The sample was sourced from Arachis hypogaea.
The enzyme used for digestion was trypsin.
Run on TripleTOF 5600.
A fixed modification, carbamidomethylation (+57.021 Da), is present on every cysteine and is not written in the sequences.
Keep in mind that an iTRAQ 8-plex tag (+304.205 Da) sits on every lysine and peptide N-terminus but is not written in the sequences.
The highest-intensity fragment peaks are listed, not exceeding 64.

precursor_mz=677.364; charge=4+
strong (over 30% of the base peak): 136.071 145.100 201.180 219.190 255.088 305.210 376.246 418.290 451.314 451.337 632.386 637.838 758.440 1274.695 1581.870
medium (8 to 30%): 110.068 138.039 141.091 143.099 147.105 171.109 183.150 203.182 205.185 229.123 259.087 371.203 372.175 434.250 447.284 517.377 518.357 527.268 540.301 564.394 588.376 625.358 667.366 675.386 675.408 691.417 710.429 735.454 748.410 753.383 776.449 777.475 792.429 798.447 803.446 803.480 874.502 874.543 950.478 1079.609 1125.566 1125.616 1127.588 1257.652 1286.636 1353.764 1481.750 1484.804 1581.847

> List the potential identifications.
IVDGSFSDPPIPLNMACHK
P(correct): 0.99

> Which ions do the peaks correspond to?
110.07 -> imm(H), 305.21 -> whole tag, 418.29 -> b1, 451.31 -> y1, 588.38 -> y2, 632.39 -> b3, 637.84 -> y8^2, 748.41 -> y3, 758.44 -> b5-18, 776.45 -> b5, 950.48 -> y5, 1125.57 -> b8, 1257.65 -> y8-17, 1484.80 -> y10, 1581.85 -> y11

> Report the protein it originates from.
GDSL esterase/lipase (Ahy_A06g028942, A0A445CS62), residues 382 to 400.

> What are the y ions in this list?
y1, y2, y3, y5, y8, y10 and y11.

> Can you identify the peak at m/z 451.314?
mz=451.314; ion=y1; description=the last residue (K), charge 1+

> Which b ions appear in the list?
b1, b3, b5 and b8.